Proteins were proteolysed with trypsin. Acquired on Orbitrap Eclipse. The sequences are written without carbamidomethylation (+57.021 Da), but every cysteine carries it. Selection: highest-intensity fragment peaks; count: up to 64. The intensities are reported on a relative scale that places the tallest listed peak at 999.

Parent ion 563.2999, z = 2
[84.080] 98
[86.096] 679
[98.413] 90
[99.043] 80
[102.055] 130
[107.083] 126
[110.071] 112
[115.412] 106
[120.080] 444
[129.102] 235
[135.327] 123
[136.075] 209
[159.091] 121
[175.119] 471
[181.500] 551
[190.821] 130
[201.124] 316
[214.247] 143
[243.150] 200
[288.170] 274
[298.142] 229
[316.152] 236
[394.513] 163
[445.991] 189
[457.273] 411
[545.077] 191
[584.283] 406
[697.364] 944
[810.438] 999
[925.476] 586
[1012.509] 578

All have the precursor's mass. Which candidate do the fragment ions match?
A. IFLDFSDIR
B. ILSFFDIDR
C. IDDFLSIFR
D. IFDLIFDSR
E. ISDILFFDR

E, that is, ISDILFFDR. Count the b and y ions that match: 2 for A, 2 for B, 2 for C, 2 for D and 8 for E.

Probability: 99%
Assignments: 175.119 (y1) | 584.283 (y4) | 697.364 (y5) | 810.438 (y6) | 925.476 (y7) | 1012.509 (y8) | 201.124 (b2) | 316.152 (b3) | 298.142 (b3-H2O) | 86.096 (imm L/I) | 120.080 (imm F)